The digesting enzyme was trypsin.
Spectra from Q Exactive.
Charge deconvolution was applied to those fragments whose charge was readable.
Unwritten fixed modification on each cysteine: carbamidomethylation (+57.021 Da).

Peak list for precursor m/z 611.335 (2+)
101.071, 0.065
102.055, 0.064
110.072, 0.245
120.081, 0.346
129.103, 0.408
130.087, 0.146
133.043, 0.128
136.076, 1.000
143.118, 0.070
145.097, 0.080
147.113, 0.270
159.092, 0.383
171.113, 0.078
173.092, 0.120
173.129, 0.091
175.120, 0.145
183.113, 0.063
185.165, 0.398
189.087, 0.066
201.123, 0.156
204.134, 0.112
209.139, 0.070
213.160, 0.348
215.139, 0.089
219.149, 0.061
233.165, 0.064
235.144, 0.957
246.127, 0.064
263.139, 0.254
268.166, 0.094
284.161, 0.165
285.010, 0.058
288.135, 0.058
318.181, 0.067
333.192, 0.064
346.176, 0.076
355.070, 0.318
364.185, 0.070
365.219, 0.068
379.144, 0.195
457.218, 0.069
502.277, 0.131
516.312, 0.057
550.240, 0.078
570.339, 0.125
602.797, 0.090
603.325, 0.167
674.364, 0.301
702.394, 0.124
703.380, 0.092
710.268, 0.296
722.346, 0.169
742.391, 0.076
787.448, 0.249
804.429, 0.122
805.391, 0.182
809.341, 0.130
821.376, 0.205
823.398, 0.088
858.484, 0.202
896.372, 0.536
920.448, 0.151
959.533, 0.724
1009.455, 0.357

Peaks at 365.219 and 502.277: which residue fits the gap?
For a gap of 137.058, the match is histidine (H), with residue mass 137.059.

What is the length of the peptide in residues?
It contains 11 residues.

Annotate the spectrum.
147.113 y1 +K, 365.219 y3 +FA, 502.277 y4 +H, 603.325 y5 +T, 674.364 y6 +A, 787.448 y7 +L, 858.484 y8 +A, 959.533 y9 +T, 263.139 b2 +YV, 364.185 b3 +T, 129.103 y1-H2O, 130.087 y1-NH3, 201.123 y2-NH3, 346.176 b3-H2O, 235.144 a2, 145.097 int. TA-CO, 173.092 int. TA, 457.218 int. ATHF, 110.072 imm(H), 120.081 imm(F), 136.076 imm(Y)

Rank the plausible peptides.
YVTALATHFAK
Estimated probability: 99%

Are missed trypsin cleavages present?
Missed cleavages: none.